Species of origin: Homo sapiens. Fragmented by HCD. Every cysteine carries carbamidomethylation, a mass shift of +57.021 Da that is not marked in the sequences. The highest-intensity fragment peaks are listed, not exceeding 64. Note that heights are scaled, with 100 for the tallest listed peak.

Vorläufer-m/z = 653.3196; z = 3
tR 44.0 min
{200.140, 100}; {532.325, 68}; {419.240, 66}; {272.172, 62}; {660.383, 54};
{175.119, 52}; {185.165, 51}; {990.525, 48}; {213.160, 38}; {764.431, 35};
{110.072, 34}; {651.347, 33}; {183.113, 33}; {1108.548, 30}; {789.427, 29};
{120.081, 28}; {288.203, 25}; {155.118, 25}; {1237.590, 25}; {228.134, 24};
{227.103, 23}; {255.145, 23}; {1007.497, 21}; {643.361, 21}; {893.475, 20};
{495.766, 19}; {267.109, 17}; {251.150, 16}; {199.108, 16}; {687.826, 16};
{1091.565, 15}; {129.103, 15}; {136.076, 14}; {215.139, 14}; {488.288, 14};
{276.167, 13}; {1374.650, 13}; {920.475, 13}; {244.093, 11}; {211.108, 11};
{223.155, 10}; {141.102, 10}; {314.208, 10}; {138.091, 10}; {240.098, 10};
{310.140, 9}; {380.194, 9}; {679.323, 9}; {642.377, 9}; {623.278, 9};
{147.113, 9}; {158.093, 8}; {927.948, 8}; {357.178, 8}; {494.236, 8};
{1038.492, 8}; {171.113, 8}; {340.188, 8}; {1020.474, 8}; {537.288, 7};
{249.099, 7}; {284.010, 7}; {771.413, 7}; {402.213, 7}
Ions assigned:
175.12,y1 +R
272.17,y2 +P
419.24,y3 +F
532.33,y4 +L
660.38,y5 +Q
789.43,y6 +E
920.48,y7 +M
1007.50,y8 +S
1108.55,y9 +T
1237.59,y10 +E
1374.65,y11 +H
687.83,y11²⁺
228.13,b2 +NL
1038.49,b9
158.09,y1-NH3
255.15,y2-NH3
402.21,y3-NH3
643.36,y5-NH3
771.41,y6-H2O
211.11,b2-NH3
1020.47,b9-H2O
200.14,a2
223.16,internal-LH-CO
244.09,internal-NE
249.10,internal-HE-H2O
251.15,internal-LH
267.11,internal-HE
357.18,internal-LNE
380.19,internal-ELH
494.24,internal-NELH
110.07,immonium H
120.08,immonium F
Shortlist:
1. NLNELHETSMEQLFPR | 0.99
Mods: none; Chemical formula: C84H132N24O28S; Theoretical neutral mass: 1956.9364 Da; Explained intensity: 59%; Backbone bonds with an ion: 12 of 15; Species: Homo sapiens; Neutral mass: 1956.937 Da